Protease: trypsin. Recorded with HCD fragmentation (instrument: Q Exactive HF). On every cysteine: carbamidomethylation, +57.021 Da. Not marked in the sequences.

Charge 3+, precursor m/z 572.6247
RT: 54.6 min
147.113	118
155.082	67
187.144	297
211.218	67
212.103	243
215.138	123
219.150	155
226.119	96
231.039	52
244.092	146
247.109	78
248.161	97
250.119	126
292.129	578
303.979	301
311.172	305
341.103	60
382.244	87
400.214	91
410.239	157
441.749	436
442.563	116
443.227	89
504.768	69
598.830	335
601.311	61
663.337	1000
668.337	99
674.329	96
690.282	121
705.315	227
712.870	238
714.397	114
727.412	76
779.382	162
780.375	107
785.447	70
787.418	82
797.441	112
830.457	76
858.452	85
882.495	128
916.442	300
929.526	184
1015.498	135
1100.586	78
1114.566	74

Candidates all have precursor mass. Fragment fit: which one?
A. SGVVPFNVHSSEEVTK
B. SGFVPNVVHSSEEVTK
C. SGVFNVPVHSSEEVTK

Best fit: B
Series b and y, matched ions: 5 for A, 9 for B and 6 for C.

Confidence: almost certain, 99%
Peak assignments:
  147.113 y1
  248.161 y2
  292.129 b3
  311.172 int VPN
  410.239 int VPNV
  663.337 y12^2
  674.329 y6-H2O
  712.870 y13^2
  779.382 y7
  916.442 y8
  1015.498 y9
  1114.566 y10